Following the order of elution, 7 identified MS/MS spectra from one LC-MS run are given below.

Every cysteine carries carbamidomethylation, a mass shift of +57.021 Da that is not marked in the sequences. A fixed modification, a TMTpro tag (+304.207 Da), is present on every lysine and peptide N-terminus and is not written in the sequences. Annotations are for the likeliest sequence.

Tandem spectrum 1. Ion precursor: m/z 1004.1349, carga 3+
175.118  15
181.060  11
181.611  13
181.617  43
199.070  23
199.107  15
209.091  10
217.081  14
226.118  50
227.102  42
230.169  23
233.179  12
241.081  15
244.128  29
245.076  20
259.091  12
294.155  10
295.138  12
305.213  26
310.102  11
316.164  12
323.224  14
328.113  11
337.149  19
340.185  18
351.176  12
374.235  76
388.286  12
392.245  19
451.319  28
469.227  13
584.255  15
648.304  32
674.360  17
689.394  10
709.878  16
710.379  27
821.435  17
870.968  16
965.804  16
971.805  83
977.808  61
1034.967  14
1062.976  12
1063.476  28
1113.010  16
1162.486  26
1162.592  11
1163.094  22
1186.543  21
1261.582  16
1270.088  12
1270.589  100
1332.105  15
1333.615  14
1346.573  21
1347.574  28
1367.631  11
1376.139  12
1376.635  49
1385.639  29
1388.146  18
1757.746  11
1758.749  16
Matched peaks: y1 = 175.118; whole tag = 305.213; y7 = 648.304; b4-H3PO4 = 689.394; y21(2+) = 1062.976; y21(2+) isotope = 1063.476; y11 = 1162.486; y25-NH3(2+) = 1261.582; y25(2+) = 1270.088; y13 = 1346.573; y13 isotope = 1347.574; y17 = 1757.746; y17 isotope = 1758.749
Putative peptide: S(ph)PAFVGPGRPGEQPSPCQEGSQGGSR
Confidence: probable, 90%
Alternatives: none in contention
Intensity explained: 17%
Bonds covered: 7 of 25

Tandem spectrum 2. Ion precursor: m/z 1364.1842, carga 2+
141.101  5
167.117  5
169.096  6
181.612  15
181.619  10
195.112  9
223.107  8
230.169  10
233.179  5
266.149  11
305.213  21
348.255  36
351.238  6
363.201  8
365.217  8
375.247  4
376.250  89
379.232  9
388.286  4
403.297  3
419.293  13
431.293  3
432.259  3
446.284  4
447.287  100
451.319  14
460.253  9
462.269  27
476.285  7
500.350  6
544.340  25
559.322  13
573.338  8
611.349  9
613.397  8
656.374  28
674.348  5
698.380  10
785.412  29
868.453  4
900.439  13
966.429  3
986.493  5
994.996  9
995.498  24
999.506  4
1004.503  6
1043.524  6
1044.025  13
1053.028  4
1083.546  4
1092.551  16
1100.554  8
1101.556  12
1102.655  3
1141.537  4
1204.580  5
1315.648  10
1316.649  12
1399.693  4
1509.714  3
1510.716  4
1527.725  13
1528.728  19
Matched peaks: int(AP-CO) = 141.101; int(PP-CO) = 167.117; int(AP) = 169.096; int(PP) = 195.112; int(APP) = 266.149; whole tag = 305.213; a1 = 348.255; int(APPP) = 363.201; b1 = 376.250; int(PPAL) = 379.232; a2 = 419.293; b2 = 447.287; y1 = 451.319; int(PPPPA) = 460.253; int(PPPAL) = 476.285; b3 = 544.340; int(PPPPAL) = 573.338; y2 = 611.349; y3 = 698.380; y4 = 785.412; y5 = 900.439; y16-H3PO4(2+) = 994.996; y6 = 999.506; y17-H3PO4(2+) = 1043.524; y17-H3PO4(2+) isotope = 1044.025; y7 = 1100.554; b9-H3PO4 = 1102.655; y9 = 1315.648; y9 isotope = 1316.649; y11-H2O = 1509.714; y11-H2O isotope = 1510.716; y11 = 1527.725; y11 isotope = 1528.728
Putative peptide: AAPPPPALT(ph)PDSQTVDSSCK
Confidence: secure, 99%
Alternatives: none in contention
Intensity explained: 67%
Bonds covered: 12 of 19

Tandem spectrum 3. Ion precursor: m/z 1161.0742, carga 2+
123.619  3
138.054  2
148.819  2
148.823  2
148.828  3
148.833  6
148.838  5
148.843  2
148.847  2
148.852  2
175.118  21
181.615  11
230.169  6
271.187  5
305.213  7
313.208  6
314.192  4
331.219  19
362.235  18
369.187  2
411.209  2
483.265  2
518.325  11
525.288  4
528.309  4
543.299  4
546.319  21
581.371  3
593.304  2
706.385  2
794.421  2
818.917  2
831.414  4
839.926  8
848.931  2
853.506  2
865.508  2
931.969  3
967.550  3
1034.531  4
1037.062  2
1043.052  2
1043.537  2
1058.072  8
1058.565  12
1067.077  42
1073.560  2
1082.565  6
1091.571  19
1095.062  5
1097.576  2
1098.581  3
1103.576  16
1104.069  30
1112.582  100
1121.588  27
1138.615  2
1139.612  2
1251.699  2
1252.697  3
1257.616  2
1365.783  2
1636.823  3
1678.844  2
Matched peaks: y1 = 175.118; whole tag = 305.213; y2-H2O = 313.208; y2-NH3 = 314.192; y2 = 331.219; b1 = 362.235; int(PDR) = 369.187; a3 = 518.325; y4-H2O = 525.288; b3-H2O = 528.309; y4 = 543.299; b3 = 546.319; int(PPLNGN) = 593.304; b6 = 853.506; b7 = 967.550; b9-NH3 = 1121.588; b9 = 1138.615; b9 isotope = 1139.612; b10 = 1251.699; b10 isotope = 1252.697
Putative peptide: GPSPPLNGNILSCS(ph)PDRR
Confidence: probable, 85%
Alternatives: GPSPPLNGNILS(ph)CSPDRR [outside chance, 10%]
Intensity explained: 32%
Bonds covered: 9 of 17

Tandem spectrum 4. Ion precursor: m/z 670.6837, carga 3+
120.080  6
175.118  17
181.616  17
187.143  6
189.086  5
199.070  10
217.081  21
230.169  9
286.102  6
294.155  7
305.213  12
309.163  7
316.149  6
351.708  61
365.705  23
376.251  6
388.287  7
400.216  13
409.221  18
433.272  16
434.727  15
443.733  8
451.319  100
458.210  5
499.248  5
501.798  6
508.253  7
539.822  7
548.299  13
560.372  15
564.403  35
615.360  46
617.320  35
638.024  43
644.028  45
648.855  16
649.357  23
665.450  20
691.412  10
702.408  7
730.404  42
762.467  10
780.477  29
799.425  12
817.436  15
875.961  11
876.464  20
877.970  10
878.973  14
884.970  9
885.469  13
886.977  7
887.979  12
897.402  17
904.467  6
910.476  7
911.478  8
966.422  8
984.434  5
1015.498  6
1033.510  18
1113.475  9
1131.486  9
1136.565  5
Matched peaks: int(SE-CO) = 189.086; int(SE-H2O) = 199.070; int(SE) = 217.081; whole tag = 305.213; int(SEV) = 316.149; b1 = 433.272; y1 = 451.319; b2 = 548.299; y2 = 564.403; b3-H3PO4 = 617.320; prec-H3PO4(3+) = 638.024; y3 = 665.450; b4-H3PO4 = 730.404; y4-H2O = 762.467; y4 = 780.477; b5-H3PO4 = 817.436; b5-H2O = 897.402; b6-H3PO4 = 904.467; b6-H2O = 984.434; b7-H3PO4 = 1033.510; b7-H2O = 1113.475; b7 = 1131.486
Putative peptide: QDS(ph)LSSEVDTLK
Confidence: secure, 99%
Alternatives: none in contention
Intensity explained: 46%
Bonds covered: 7 of 11

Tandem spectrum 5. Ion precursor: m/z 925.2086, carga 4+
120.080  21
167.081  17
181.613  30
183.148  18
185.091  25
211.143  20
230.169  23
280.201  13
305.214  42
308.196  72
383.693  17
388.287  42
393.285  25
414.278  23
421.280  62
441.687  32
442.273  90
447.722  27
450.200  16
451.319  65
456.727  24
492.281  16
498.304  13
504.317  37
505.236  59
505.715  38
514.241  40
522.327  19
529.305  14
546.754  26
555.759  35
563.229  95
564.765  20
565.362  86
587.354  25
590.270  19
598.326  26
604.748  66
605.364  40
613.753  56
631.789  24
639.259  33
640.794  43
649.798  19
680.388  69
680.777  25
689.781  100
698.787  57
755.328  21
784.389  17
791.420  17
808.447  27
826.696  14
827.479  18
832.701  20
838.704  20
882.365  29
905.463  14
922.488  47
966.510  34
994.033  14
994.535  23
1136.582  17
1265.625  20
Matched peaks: int(PS-H2O) = 167.081; int(LP-CO) = 183.148; int(PS) = 185.091; int(LP) = 211.143; whole tag = 305.214; int(PPL) = 308.196; a1 = 414.278; int(PPLL) = 421.280; b5(2+) = 441.687; b1 = 442.273; y1 = 451.319; b6-H3PO4(2+) = 456.727; int(PSPPL) = 492.281; b6(2+) = 505.715; b7-H3PO4(2+) = 514.241; int(PPLLT) = 522.327; b2 = 529.305; b7(2+) = 563.229; b8-H3PO4(2+) = 564.765; y2 = 565.362; b3-H3PO4 = 598.326; b8-H2O(2+) = 604.748; int(PSPPLL) = 605.364; b8(2+) = 613.753; y3 = 680.388; b10-H2O(2+) = 698.787; b11-H2O(2+) = 755.328; b5-H3PO4 = 784.389; y4-NH3 = 791.420; y4 = 808.447; b5 = 882.365; y5-NH3 = 905.463; y5 = 922.488; y15(2+) = 994.033; y15(2+) isotope = 994.535; y7 = 1136.582; y8 = 1265.625
Putative peptide: HSS(ph)GEQDTSTLPSPPLLTTVEDVNQDNK
Confidence: probable, 90%
Alternatives: HS(ph)SGEQDTSTLPSPPLLTTVEDVNQDNK [outside chance, 10%]
Intensity explained: 64%
Bonds covered: 14 of 27

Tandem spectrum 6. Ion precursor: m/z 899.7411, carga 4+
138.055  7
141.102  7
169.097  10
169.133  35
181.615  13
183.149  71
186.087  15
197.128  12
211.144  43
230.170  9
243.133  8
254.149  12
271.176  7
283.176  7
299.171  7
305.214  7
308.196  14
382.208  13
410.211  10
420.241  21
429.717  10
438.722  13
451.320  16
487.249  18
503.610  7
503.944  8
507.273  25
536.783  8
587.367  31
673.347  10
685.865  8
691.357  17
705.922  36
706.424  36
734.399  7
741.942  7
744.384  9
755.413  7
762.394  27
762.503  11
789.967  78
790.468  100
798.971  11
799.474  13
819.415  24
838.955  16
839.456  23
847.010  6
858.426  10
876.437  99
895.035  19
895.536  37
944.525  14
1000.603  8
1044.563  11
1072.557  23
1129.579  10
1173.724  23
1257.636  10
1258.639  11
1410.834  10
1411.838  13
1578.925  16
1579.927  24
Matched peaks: int(PA-CO) = 141.102; int(PA) = 169.097; int(PV-CO) = 169.133; int(PI-CO) = 183.149; int(GQ) = 186.087; int(PV) = 197.128; int(PI) = 211.144; int(LE) = 243.133; int(GPV) = 254.149; int(GQL) = 299.171; whole tag = 305.214; int(PIP) = 308.196; int(PVGQ) = 382.208; b1 = 420.241; y1 = 451.320; y11(3+) = 503.610; y11(3+) isotope = 503.944; b2 = 507.273; y8(2+) = 587.367; b4-H2O = 673.347; b4 = 691.357; y11-H3PO4(2+) = 705.922; y11-H3PO4(2+) isotope = 706.424; a5 = 734.399; b5-H2O = 744.384; b5 = 762.394; y4 = 762.503; y13-H3PO4(2+) = 789.967; y13-H3PO4(2+) isotope = 790.468; b6 = 819.415; y13(2+) = 838.955; y13(2+) isotope = 839.456; b7-H2O = 858.426; b7 = 876.437; y15-H3PO4(2+) = 895.035; y15-H3PO4(2+) isotope = 895.536; a9 = 1044.563; b9 = 1072.557; b10 = 1129.579; y8 = 1173.724; b11 = 1257.636; b11 isotope = 1258.639; y11-H3PO4 = 1410.834; y11-H3PO4 isotope = 1411.838; y13-H3PO4 = 1578.925; y13-H3PO4 isotope = 1579.927
Putative peptide: DSPSAGGPVGQLEPIPIPAPAS(ph)PGTRPTLK
Confidence: secure, 99%
Alternatives: none in contention
Intensity explained: 86%
Bonds covered: 14 of 29

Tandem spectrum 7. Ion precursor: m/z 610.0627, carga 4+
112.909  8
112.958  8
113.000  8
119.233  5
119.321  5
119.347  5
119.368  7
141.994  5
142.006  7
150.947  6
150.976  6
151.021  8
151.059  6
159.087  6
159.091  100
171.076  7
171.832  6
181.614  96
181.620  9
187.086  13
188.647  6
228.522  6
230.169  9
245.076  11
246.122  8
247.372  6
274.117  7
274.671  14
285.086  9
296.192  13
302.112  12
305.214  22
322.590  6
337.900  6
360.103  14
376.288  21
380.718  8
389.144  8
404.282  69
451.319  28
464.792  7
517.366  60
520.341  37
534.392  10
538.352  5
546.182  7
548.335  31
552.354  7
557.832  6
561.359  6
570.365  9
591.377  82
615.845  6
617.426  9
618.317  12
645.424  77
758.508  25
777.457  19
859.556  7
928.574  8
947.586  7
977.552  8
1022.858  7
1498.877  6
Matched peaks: imm(W) = 159.091; int(DE) = 245.076; int(SW-CO) = 246.122; int(SW) = 274.117; y3-H3PO4(2+) = 296.192; int(WD) = 302.112; whole tag = 305.214; int(DED) = 360.103; a1 = 376.288; int(SWD) = 389.144; b1 = 404.282; y1 = 451.319; b2 = 517.366; y2-H3PO4 = 520.341; int(WDED) = 546.182; y3-H3PO4 = 591.377; a3 = 617.426; y2 = 618.317; b3 = 645.424; b4 = 758.508; y4-H3PO4 = 777.457; b5 = 859.556; b6-H2O = 928.574
Putative peptide: VLQLTSWDEDAWAS(ph)K
Confidence: secure, 99%
Alternatives: none in contention
Intensity explained: 62%
Bonds covered: 7 of 14

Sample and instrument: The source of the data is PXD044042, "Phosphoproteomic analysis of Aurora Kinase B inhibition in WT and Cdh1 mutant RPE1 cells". Material from Homo sapiens was analysed. Sample details: strain: RPE1; material: cells; tmt mix: wild type and Cdh1 mutant, barasertib and untreated. Protein cleavage by trypsin. Mass spectrometer Orbitrap Eclipse, fragmentation HCD.